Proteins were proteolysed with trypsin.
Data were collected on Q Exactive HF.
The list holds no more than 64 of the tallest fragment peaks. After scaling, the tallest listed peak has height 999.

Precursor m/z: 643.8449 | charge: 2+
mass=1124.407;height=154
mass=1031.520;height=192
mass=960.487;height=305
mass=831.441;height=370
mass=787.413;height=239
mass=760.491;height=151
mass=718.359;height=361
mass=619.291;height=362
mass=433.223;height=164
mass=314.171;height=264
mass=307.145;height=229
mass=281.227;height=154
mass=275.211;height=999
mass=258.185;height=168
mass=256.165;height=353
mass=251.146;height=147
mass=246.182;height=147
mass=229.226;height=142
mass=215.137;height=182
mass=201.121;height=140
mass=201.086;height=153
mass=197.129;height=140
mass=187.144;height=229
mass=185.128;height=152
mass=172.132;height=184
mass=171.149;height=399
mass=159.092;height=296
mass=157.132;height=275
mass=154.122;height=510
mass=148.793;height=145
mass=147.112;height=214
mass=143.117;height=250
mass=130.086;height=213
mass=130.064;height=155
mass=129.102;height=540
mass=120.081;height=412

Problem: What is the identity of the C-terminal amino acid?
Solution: R, arginine.

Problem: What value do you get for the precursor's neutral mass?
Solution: M = (m/z − 1.00728) × 2 = 1285.675 Da.

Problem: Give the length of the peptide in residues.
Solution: Number of residues: 12.

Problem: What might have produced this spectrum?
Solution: AALAELVWSGNR (99%)

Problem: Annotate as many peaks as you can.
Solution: immonium W (159.092), b3 (256.165), internal-LAE (314.171), y5 (619.291), y6 (718.359), y7 (831.441), y8 (960.487), y9 (1031.520)

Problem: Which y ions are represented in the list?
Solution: y5, y6, y7, y8 and y9.

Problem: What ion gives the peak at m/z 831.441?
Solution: The annotation at m/z 831.441 is y7, which stands for the last 7 residues (LVWSGNR), charge 1+.